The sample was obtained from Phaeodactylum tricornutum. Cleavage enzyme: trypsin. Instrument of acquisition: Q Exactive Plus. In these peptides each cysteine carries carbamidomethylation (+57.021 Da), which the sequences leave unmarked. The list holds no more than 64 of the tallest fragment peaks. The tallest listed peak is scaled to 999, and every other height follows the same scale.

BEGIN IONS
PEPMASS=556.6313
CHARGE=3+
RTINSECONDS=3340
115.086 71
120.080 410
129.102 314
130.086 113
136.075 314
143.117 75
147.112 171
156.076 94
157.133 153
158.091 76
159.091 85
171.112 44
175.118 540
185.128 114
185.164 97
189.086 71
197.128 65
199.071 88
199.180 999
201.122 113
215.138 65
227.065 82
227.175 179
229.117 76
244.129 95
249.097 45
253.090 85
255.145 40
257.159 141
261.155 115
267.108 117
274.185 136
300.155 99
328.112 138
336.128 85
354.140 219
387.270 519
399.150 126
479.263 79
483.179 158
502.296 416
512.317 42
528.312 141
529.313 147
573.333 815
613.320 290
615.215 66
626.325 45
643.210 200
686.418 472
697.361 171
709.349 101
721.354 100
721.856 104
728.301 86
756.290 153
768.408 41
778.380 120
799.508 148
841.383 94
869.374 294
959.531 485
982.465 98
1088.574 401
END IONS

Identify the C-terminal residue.
Arginine, symbol R.

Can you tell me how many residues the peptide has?
14 residues long.

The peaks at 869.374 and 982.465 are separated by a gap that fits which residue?
A residue mass of 113.084, that of leucine or isoleucine (L/I), matches the observed gap of 113.091.

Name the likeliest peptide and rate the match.
LITDHECILADIVR
Assignment confidence: 0.99
Could also be: none close

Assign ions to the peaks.
mz,ion
175.118,y1
274.185,y2
387.270,y3
502.296,y4
573.333,y5
686.418,y6
799.508,y7
959.531,y8
1088.574,y9
613.320,y10^2+
721.354,y12^2+
227.175,b2
709.349,b6
869.374,b7
982.465,b8
158.091,y1-17
257.159,y2-17
199.180,a2
841.383,a7
157.133,int(LA-28)
185.128,int(LA)
197.128,int(IT-18)
201.122,int(DI-28)
215.138,int(IT)
229.117,int(DI)
249.097,int(HE-18)
253.090,int(DH)
267.108,int(HE)
300.155,int(LAD)
336.128,int(TDH-18)
354.140,int(TDH)
483.179,int(TDHE)
721.856,y12^2+ M+1

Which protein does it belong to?
Phosphofructokinase domain-containing protein (PTTT1_LOCUS18277, A0A8J9S3Q8), residues 142 to 155.

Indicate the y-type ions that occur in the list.
y1, y2, y3, y4, y5, y6, y7, y8, y9, y10 and y12.

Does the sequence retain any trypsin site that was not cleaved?
No missed cleavages.

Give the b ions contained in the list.
b2, b6, b7 and b8.